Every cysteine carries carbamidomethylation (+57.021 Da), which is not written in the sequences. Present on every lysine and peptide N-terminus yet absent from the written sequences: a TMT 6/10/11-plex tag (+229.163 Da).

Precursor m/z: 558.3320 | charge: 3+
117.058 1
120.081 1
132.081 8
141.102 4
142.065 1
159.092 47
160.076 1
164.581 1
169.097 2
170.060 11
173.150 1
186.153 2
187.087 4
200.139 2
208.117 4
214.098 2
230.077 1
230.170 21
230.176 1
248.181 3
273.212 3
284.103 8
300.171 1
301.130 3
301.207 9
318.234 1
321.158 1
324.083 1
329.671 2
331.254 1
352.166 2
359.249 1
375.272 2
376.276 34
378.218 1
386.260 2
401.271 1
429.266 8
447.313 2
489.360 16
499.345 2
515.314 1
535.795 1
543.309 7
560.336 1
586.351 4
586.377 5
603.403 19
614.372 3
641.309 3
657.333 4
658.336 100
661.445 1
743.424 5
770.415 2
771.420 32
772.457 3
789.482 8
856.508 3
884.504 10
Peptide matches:
1. AQNDLIWNIK: very high, 99%
Chemical formula: C71[13C]8H127N17[15N]2O20 | Monoisotopic mass: 1671.9714 Da | Precursor mass error: +1.7 ppm | Bond coverage: 9 of 9 | Source protein: Poly [ADP-ribose] polymerase 1 (PARP1, P09874) | Residues: 240-249 | Taxon: Homo sapiens | Measured neutral mass: 1671.974 Da
Ions assigned: 159.092 imm W; 230.077 internal ND; 230.170 tag ion; 273.212 a1; 300.171 internal IW; 301.130 internal WN; 301.207 b1; 359.249 y1-NH3; 376.276 y1; 401.271 a2; 429.266 b2; 489.360 y2; 515.314 a3; 543.309 b3; 586.377 y3-NH3; 603.403 y3; 641.309 b4-NH3; 658.336 b4; 743.424 a5; 771.420 b5; 772.457 y4-NH3; 789.482 y4; 856.508 a6; 884.504 b6

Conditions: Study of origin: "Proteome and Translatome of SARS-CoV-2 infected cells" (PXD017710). Organism of origin: Homo sapiens. Sample conditions: run type: fraction series; material: cells; fraction: 6. The protease used was trypsin. Peptides were fragmented with HCD and the spectra were recorded on Q Exactive HF.